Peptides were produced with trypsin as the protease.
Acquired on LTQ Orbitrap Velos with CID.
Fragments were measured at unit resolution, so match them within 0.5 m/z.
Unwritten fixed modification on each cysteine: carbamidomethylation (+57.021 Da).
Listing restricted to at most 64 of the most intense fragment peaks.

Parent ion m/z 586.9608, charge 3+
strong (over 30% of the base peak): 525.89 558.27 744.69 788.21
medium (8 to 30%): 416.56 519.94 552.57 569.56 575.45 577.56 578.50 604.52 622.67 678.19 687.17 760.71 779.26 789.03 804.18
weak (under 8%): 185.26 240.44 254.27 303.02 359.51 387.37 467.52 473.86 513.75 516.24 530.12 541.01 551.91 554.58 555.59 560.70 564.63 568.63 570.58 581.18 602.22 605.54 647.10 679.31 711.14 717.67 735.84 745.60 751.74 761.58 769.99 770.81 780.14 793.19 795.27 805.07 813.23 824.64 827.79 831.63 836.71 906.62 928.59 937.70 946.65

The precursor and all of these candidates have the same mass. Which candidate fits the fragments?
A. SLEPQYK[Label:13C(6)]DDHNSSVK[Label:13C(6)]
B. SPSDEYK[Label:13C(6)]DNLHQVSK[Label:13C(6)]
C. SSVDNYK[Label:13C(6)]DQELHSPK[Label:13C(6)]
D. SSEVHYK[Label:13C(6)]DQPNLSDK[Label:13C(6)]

B - SPSDEYK[Label:13C(6)]DNLHQVSK[Label:13C(6)]. Totals of matched b and y ions: 5 for A, 27 for B, 4 for C and 5 for D.

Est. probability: 99%
Marked peaks:
- 416.56: y7^2
- 473.86: y8^2
- 516.24: b5
- 519.94: y13-H2O^3 or y13-NH3^3
- 525.89: y13^3
- 541.01: y9^2
- 558.27: y14^3
- 569.56: b10-H2O^2
- 604.52: y5
- 605.54: y5+i
- 622.67: y10^2
- 678.19: y11-H2O^2 or y11-NH3^2
- 687.17: y11^2
- 744.69: y12^2
- 760.71: b13^2
- 788.21: y13^2
- 804.18: b14^2
- 813.23: b7
- 946.65: y8